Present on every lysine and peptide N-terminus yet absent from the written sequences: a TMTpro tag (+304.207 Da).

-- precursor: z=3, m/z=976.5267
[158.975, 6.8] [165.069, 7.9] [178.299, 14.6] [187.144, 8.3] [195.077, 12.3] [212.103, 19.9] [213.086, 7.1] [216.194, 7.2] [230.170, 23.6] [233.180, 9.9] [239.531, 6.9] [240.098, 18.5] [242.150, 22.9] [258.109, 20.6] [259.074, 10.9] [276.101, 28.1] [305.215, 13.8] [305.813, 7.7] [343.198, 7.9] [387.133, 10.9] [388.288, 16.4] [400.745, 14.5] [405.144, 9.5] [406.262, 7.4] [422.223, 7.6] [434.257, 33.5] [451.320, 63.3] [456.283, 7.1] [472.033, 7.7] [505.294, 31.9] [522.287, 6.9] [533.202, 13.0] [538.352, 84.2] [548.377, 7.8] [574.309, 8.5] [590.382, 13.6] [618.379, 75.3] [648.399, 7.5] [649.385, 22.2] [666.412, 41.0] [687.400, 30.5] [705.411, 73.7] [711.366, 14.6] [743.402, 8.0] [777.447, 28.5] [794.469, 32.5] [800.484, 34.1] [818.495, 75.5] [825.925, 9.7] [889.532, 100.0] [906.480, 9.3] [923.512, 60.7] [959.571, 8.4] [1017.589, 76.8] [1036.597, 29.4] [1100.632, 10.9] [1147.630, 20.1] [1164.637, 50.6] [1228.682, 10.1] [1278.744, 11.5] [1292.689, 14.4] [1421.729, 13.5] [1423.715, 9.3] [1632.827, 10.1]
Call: EALSLAQM[Oxidation]QEQTLQLEQQSK - confident, 99%
Monoisotopic mass: 2926.5567 Da; Mass error: +0.5 ppm; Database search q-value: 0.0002; Species: Mus musculus; Measured neutral mass: 2926.558 Da; Stretches of unproven order: Q11-Q14
Matched peaks:
[158.975, 6.8] [?] [165.069, 7.9] [?] [178.299, 14.6] [?] [187.144, 8.3] [?] [195.077, 12.3] [?] [212.103, 19.9] [?] [213.086, 7.1] [?] [216.194, 7.2] [?] [230.170, 23.6] [?] [233.180, 9.9] [?] [239.531, 6.9] [?] [240.098, 18.5] [int(QE-H2O)] [242.150, 22.9] [int(LQ)] [258.109, 20.6] [int(QE)] [259.074, 10.9] [?] [276.101, 28.1] [int(QM[Oxidation])] [305.215, 13.8] [whole tag] [305.813, 7.7] [?] [343.198, 7.9] [int(QTL)] [387.133, 10.9] [int(M[Oxidation]QE-H2O)] [388.288, 16.4] [?] [400.745, 14.5] [?] [405.144, 9.5] [int(M[Oxidation]QE)] [406.262, 7.4] [a1] [422.223, 7.6] [?] [434.257, 33.5] [b1] [451.320, 63.3] [y1] [456.283, 7.1] [int(TLQL)] [472.033, 7.7] [?] [505.294, 31.9] [b2] [522.287, 6.9] [?] [533.202, 13.0] [int(QM[Oxidation]QE)] [538.352, 84.2] [y2] [548.377, 7.8] [?] [574.309, 8.5] [?] [590.382, 13.6] [a3] [618.379, 75.3] [b3] [648.399, 7.5] [y3-H2O] [649.385, 22.2] [y3-NH3] [666.412, 41.0] [y3] [687.400, 30.5] [b4-H2O] [705.411, 73.7] [b4] [711.366, 14.6] [?] [743.402, 8.0] [?] [777.447, 28.5] [y4-NH3] [794.469, 32.5] [y4] [800.484, 34.1] [b5-H2O] [818.495, 75.5] [b5] [825.925, 9.7] [?] [889.532, 100.0] [b6] [906.480, 9.3] [y5-NH3] [923.512, 60.7] [y5] [959.571, 8.4] [?] [1017.589, 76.8] [b7] [1036.597, 29.4] [y6] [1100.632, 10.9] [b8-CH4SO] [1147.630, 20.1] [y7-NH3] [1164.637, 50.6] [b8] [1228.682, 10.1] [b9-CH4SO] [1278.744, 11.5] [?] [1292.689, 14.4] [b9] [1421.729, 13.5] [b10] [1423.715, 9.3] [?] [1632.827, 10.1] [b12-H2O]

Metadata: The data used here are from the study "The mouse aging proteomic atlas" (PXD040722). Sample organism: Mus musculus. Recorded for this sample: strain: C57BL/6J; genotype: wild type; mixed in run: ages 6, 15, 24 and 30 months. The protease used was trypsin. Acquisition instrument: Orbitrap Fusion Lumos.